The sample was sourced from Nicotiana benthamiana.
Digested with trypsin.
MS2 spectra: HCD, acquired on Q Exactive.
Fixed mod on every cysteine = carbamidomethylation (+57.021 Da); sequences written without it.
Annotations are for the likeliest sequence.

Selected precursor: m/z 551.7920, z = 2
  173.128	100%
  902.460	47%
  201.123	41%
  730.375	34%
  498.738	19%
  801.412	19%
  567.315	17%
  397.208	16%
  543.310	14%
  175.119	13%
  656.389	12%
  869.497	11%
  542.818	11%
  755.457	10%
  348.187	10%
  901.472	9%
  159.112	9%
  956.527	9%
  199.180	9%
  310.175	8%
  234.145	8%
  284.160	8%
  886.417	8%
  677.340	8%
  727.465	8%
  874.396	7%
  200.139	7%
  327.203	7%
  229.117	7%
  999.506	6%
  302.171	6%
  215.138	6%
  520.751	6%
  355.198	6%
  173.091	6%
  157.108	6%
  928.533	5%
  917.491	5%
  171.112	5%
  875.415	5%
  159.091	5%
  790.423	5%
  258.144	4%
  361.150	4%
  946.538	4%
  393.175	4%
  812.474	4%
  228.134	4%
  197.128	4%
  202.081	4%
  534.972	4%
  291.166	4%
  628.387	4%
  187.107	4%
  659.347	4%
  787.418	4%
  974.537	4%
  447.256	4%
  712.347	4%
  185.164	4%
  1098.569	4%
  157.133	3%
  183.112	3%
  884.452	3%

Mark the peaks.
310.175,y2+
397.208,y3+
567.315,y5+
284.160,y5++
730.375,y6+
801.412,y7+
902.460,y8+
201.123,b2+
302.171,b3+
884.452,y8-H2O+
183.112,b2-H2O+
355.198,b4-H2O+
173.128,a2+
171.112,int(GI)
173.091,int(TA)
197.128,int(LT-H2O)
215.138,int(LT)
258.144,int(GIS)
393.175,int(TAYG)

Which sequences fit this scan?
SLTAYGISYK
Certainty: 0.99
Next best: none
Probable co-eluting peptide: RPFAAIVGGSK (2+, m/z 551.82): y2+ 234.145, y3+ 291.166, y4+ 348.187, y5+ 447.256, b6+ 656.389, b7+ 755.457, b8+ 812.474, b9+ 869.497, y10+ 946.538, b10+ 956.527